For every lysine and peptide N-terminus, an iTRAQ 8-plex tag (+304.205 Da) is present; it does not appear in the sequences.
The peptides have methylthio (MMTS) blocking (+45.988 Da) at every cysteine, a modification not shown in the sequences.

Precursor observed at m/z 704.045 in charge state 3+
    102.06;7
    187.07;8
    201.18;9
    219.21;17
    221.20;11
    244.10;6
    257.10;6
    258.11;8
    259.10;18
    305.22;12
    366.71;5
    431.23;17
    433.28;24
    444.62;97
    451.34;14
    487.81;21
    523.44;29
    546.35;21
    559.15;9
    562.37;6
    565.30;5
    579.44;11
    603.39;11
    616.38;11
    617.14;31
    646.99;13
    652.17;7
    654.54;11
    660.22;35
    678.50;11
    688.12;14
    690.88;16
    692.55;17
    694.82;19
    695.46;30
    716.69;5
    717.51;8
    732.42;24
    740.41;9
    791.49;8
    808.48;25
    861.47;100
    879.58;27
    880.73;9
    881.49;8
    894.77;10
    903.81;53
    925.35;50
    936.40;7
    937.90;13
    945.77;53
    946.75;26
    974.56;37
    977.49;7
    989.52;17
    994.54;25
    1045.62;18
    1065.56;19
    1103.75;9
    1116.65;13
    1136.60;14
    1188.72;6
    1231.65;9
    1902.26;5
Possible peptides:
- QLGEEIAADANKEN [99%]
PTMs: only the fixed ones
Molecular formula: C75[13C]14H148N24[15N]2O32
Monoisotopic mass: 2109.1163 Da
Bonds covered: 12 of 13
Observed mass: 2109.113 Da
Labelled peaks: b5 (861.47) | b12++ (925.35) | b6 (974.56) | b7++ (523.44) | y5 (879.58) | y4 (808.48) | y6 (994.54) | b4 (732.42) | b1 (433.28) | b2 (546.35) | b6++ (487.81) | y7 (1065.56) | b7 (1045.62) | b5++ or y5-H2O++ (431.23) | b13++ (989.52) | y8 (1136.60) | b8 (1116.65) | b9++ or y9-H2O++ (616.38) | b3 (603.39) | b9 (1231.65) | b8++ (559.15) | y5 iso1 (880.73) | y4-NH3 (791.49) | b10++ (652.17) | y6-NH3 (977.49) | y2-H2O (244.10) | b4++ (366.71)

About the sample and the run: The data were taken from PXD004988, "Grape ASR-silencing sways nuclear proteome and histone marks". Taxonomy: Vitis vinifera. Sample details: strain: 41B embryogenic cell line; material: nuclei of embryogenic suspension cells; medium: half-strength MS medium with glycerol, maltose and naphthoxyacetic acid; extract: NaCl fraction (nucleosolic proteins); itraq mix: wild type (4 channels) and VvMSA-RNAi (4 channels). Enzyme: trypsin. Recorded on LTQ Orbitrap Velos. Fragments were measured at unit resolution, so match them within 0.5 m/z.